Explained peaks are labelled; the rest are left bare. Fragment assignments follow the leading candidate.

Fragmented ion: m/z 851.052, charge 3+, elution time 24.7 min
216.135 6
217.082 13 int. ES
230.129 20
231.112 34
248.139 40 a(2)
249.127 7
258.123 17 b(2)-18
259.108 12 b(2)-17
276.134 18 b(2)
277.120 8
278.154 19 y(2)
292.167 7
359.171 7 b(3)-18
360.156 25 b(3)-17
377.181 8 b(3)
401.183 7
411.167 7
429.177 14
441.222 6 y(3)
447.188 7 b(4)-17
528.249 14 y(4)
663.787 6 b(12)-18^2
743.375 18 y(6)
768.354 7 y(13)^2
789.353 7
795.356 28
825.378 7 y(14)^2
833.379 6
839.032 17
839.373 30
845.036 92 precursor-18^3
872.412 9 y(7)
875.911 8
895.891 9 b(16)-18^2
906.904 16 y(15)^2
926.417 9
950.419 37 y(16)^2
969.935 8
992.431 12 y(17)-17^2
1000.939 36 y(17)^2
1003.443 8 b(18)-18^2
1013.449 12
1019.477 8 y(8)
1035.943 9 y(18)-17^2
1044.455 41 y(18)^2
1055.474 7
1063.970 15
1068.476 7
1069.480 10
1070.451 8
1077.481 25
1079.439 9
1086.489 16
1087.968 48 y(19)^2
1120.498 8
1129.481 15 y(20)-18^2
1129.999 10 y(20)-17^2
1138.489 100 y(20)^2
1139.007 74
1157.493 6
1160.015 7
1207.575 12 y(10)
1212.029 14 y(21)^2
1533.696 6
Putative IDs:
1) QFTSSTSYNRGDSTFESKSYKM [99%]
Monoisotopic mass: 2550.1333 Da
Matched intensity: 62%
Cleavages seen: 16 of 21
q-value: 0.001
Protein's organism: Homo sapiens
Precursor neutral mass: 2550.134 Da

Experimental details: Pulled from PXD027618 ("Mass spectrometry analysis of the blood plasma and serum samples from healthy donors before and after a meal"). The sample material stems from Homo sapiens. Sample details: material: blood serum; clinical group: healthy; extract: endogenous peptides (below 10 kDa ultrafiltrate, C18 desalted). Which protease was used? None; the peptides were measured undigested. Data acquired on Q Exactive HF.